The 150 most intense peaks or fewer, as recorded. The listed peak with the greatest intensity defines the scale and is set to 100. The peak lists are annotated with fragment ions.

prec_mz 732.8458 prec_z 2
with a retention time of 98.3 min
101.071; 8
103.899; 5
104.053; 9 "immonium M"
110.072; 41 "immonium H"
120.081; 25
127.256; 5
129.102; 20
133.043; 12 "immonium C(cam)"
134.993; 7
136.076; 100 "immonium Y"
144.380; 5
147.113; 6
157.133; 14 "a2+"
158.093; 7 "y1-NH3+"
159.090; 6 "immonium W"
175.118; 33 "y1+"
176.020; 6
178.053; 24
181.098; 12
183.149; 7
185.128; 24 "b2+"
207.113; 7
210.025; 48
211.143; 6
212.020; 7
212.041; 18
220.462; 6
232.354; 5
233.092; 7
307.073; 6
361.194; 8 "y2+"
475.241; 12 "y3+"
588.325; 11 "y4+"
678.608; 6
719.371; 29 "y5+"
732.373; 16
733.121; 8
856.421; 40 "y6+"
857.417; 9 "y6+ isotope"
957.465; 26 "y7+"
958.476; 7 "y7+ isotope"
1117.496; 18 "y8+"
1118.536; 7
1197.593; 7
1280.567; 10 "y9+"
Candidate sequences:
1. LAYC[Carbamidomethyl]THMLNWR	0.99
Formula: C65H97N19O16S2
Intensity explained: 59%
Protein match: Uncharacterized protein (LtaPh_3317300, A0A640KWM2)
Protein positions: 415-425
Protein's organism: Leishmania tarentolae
Measured neutral mass: 1463.677 Da

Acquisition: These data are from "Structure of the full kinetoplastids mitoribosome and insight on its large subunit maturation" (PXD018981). The study's record names Leishmania tarentolae and Trypanosoma cruzi cruzi. The digesting enzyme was trypsin. Which instrument and fragmentation? Q Exactive and HCD.